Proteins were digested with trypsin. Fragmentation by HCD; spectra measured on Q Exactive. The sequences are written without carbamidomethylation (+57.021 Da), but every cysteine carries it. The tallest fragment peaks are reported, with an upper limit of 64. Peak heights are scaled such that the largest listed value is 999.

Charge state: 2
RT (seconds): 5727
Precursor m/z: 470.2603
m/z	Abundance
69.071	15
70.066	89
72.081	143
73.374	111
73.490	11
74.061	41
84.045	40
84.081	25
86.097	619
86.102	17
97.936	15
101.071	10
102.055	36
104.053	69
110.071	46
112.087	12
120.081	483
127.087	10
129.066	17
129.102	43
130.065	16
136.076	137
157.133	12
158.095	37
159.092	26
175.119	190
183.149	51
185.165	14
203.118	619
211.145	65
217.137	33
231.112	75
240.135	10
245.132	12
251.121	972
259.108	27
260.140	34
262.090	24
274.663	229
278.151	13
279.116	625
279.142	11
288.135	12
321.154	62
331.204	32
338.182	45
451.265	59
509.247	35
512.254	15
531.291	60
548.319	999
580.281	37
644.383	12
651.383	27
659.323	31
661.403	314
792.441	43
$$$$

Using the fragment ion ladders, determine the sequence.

The precursor at m/z 470.2603 with charge 2+ has a neutral mass of 938.506 Da.

We read the y series from the C-terminus, starting from water plus a proton (19.018):
y1 175.119: +156.101 = R
y2 338.182: +163.063 = Y
y3 451.265: +113.083 = L/I
y4 548.319: +97.054 = P
y5 661.403: +113.084 = L/I
y6 792.441: +131.038 = M
From the final y ion to the whole peptide (MH+): 147.07 = F

Spectrum assigned to FMIPLYR (calc. 938.505 Da). The steps do not tell L from I, so the letters chosen there are not shown by the ladders.

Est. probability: 99%
Matched peaks: 70.066 (P immonium), 86.097 (L/I immonium), 104.053 (M immonium), 112.087 (R-17 immonium), 120.081 (F immonium), 136.076 (Y immonium), 175.119 (y1), 183.149 (int(IP-28)), 211.145 (int(IP)), 217.137 (int(MI-28)), 245.132 (int(MI)), 251.121 (a2), 274.663 (y4^2+), 279.116 (b2), 321.154 (y2-17), 331.204 (y5^2+), 338.182 (y2), 451.265 (y3), 531.291 (y4-17), 548.319 (y4), 661.403 (y5), 792.441 (y6)